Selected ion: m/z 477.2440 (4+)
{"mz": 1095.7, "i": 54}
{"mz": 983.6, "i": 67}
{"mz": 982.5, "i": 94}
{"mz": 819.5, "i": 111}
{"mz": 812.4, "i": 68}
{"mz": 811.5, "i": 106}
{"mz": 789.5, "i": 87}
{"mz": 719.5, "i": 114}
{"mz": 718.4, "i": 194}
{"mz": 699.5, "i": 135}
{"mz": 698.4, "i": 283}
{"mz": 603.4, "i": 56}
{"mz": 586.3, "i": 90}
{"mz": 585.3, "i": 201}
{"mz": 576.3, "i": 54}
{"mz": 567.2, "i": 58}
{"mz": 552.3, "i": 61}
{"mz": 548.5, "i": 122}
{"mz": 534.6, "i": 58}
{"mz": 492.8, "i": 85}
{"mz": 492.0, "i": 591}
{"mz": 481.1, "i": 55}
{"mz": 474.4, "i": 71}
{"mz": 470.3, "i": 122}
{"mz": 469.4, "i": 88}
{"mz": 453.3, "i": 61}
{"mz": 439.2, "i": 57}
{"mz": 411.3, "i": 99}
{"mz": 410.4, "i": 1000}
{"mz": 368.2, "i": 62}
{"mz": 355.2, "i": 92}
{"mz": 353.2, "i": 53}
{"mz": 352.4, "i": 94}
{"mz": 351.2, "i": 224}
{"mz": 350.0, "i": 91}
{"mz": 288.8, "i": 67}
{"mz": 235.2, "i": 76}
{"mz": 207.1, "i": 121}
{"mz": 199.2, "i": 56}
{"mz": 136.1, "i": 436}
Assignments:
y3	355.2
y4	470.3
y5	585.3
y6	698.4
y6++	350.0
y7	811.5
b3	351.2
b5	576.3
b5++	288.8
b7	819.5
b7++	410.4
b8	982.5
b8++	492.0
b9	1095.7
b9++	548.5
y4-NH3	453.3
y5-H2O	567.2
immonium Y	136.1
y5 isotope	586.3
y6 isotope	699.5
y7 isotope	812.4
b8 isotope	983.6
Likeliest peptide: RGHPQQDYLIIDDHAK (99%)
Modifications: none
Elemental formula: C83H128N26O26
Calculated monoisotopic mass: 1904.9493 Da
Error: -1.3 ppm
Matched intensity: 74%
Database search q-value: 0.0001
Protein's organism: Homo sapiens

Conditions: The proteins underwent trypsin digestion. How were the spectra acquired? On Orbitrap Fusion, using HCD. MS2 resolution: low (0.5 m/z tolerance).